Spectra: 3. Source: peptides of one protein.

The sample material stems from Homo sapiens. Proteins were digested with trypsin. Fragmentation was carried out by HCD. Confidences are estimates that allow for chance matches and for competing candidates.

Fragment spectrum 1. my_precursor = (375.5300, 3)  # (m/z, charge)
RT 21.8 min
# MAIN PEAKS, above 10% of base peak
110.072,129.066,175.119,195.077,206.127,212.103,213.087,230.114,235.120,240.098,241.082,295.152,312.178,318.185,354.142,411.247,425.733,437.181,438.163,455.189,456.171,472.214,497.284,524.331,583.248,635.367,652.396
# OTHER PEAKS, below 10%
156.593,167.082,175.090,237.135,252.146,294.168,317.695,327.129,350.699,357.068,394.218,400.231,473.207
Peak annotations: y1 +R at 175.119; y2 +H at 312.178; y2(2+) at 156.593; y3 +V at 411.247; y3(2+) at 206.127; y4 +L at 524.331; y5 +Q at 652.396; y2-H2O at 294.168; y2-NH3 at 295.152; y3-NH3 at 394.218; y5-NH3 at 635.367; y5-NH3(2+) at 318.185; y7-NH3(2+) at 425.733; b2-H2O at 240.098; b2-NH3 at 241.082; b3-H2O at 354.142; b4-H2O at 455.189; b4-NH3 at 456.171; b5-H2O at 583.248; a2 at 230.114; internal VH at 237.135; immonium H at 110.072
Rank 1: QENTQLVHR, probable, 90%

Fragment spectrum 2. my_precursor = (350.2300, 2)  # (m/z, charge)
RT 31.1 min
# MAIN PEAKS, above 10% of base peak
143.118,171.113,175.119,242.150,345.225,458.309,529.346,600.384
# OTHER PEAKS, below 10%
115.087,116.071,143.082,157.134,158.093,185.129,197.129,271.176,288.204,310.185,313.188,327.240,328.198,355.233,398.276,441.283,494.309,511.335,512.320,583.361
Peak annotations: y1 +R at 175.119; y2 +L at 288.204; y3 +G at 345.225; y4 +L at 458.309; y5 +A at 529.346; y6 +A at 600.384; b2 +VA at 171.113; b3 +A at 242.150; b4 +L at 355.233; y1-NH3 at 158.093; y2-NH3 at 271.176; y3-NH3 at 328.198; y4-NH3 at 441.283; y5-NH3 at 512.320; y6-NH3 at 583.361; a2 at 143.118; a4 at 327.240; internal AA-CO at 115.087; internal AA at 143.082; internal AL-CO at 157.134; internal AL at 185.129; internal AALG at 313.188
Rank 1: VAALGLR, secure, 99%

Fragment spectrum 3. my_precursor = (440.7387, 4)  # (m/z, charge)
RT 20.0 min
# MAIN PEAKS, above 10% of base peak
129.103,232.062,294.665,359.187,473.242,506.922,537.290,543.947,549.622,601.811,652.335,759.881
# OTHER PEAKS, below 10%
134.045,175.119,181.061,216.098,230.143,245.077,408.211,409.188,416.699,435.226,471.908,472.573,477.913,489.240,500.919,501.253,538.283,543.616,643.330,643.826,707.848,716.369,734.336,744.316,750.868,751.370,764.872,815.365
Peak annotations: y1 +R at 175.119; y3(2+) +RQ at 230.143; y4(2+) +E at 294.665; y5(2+) +E at 359.187; y6(2+) +D at 416.699; y7(2+) +L at 473.242; y8(2+) +K at 537.290; y9(2+) +E at 601.811; y10(2+) +T at 652.335; y10(3+) at 435.226; y11(2+) +Q at 716.369; y11(3+) at 477.913; y12(2+) +S at 759.881; y12(3+) at 506.922; y13(3+) +K at 549.622; y6-NH3 at 815.365; y10-H2O(2+) at 643.330; y10-NH3(2+) at 643.826; y11-NH3(2+) at 707.848; y12-H2O(2+) at 750.868; y12-NH3(2+) at 751.370; internal SQ at 216.098; internal DE at 245.077
Rank 1: LKSQTEKLDEERQR, secure, 99%

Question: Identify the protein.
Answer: Rab11 family-interacting protein 4 (RAB11FIP4, Q86YS3).

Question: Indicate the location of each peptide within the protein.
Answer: VAALGLR (41-47), QENTQLVHR (370-378), LKSQTEKLDEERQR (443-456).

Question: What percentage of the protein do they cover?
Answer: Sequence coverage: 30/637 residues, 5%.